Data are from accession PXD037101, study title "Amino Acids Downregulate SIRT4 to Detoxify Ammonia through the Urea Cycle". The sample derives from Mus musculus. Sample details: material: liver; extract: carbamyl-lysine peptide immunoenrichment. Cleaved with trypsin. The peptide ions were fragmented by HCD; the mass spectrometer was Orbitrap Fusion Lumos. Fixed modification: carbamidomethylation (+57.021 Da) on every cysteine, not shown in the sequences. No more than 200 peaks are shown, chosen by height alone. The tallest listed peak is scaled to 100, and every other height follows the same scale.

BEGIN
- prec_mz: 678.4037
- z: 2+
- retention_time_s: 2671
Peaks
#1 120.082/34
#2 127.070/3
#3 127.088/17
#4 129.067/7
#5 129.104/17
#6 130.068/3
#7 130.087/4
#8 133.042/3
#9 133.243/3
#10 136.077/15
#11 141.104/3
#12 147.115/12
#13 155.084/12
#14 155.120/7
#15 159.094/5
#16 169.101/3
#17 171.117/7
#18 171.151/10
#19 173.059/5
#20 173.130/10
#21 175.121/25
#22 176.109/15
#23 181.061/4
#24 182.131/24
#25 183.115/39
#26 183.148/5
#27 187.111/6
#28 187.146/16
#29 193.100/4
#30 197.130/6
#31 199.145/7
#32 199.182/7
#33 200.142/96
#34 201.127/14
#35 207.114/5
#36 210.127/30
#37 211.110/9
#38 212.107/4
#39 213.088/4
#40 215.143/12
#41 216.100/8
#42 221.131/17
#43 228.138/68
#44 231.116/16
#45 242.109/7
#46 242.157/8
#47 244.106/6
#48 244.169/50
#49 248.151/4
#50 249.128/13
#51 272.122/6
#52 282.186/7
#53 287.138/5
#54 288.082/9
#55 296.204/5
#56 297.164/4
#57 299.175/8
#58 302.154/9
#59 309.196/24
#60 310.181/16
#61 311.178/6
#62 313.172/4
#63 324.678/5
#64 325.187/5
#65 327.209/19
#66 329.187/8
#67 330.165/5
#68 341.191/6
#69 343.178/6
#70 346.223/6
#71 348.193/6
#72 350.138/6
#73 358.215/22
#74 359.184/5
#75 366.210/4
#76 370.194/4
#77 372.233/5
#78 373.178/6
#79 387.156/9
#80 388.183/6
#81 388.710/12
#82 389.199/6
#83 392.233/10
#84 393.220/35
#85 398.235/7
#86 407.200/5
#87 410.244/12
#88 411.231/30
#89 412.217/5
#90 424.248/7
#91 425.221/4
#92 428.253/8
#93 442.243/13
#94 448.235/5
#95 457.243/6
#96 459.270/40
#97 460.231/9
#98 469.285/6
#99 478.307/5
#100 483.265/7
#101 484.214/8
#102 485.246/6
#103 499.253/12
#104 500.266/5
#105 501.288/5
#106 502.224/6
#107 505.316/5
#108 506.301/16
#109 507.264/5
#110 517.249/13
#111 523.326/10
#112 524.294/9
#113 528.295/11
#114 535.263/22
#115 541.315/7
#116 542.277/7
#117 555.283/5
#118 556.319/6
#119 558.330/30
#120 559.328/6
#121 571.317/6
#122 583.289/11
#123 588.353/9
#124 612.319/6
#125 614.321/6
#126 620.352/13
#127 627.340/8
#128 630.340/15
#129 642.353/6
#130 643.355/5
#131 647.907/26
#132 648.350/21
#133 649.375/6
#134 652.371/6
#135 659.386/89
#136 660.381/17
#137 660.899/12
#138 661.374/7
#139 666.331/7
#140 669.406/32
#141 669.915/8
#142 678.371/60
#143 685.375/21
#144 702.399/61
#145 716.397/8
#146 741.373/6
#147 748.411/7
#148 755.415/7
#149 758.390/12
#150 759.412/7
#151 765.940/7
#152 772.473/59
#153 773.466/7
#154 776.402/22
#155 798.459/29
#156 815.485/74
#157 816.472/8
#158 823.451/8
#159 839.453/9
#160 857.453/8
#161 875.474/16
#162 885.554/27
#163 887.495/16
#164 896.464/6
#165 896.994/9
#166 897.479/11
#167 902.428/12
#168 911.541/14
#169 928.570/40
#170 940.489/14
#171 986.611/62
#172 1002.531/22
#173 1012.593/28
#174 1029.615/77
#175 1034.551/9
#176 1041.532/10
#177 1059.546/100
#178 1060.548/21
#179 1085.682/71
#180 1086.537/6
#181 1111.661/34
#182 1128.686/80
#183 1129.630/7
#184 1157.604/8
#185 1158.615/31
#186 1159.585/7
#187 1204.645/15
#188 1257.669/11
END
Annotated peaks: y1 = 175.121, y2 = 346.223, y4 = 588.353, y5 = 702.399, y6 = 815.485, y7 = 928.570, y8 = 1029.615, y9 = 1128.686, b2 = 228.138, b3 = 327.209, b4 = 428.253, y5-NH3 = 685.375, y6-NH3 = 798.459, y7-NH3 = 911.541, y8-NH3 = 1012.593, y8-H2O^2 = 506.301, y9-NH3 = 1111.661, b2-H2O = 210.127, b2-NH3 = 211.110, b3-H2O = 309.196, b3-NH3 = 310.181, b4-H2O = 410.244, b4-NH3 = 411.231, b5-H2O = 523.326, a2 = 200.142, precursor-H2O^2 = 669.406
What it could be: {"QVVTLLNELK(+43.01)R": 0.90}
Mods: carbamylation on K10; Molecular formula: C59H106N18O18; Theoretical neutral mass: 1354.7932 Da; Error: -0.3 ppm; Intensity explained: 30%; Measured neutral mass: 1354.793 Da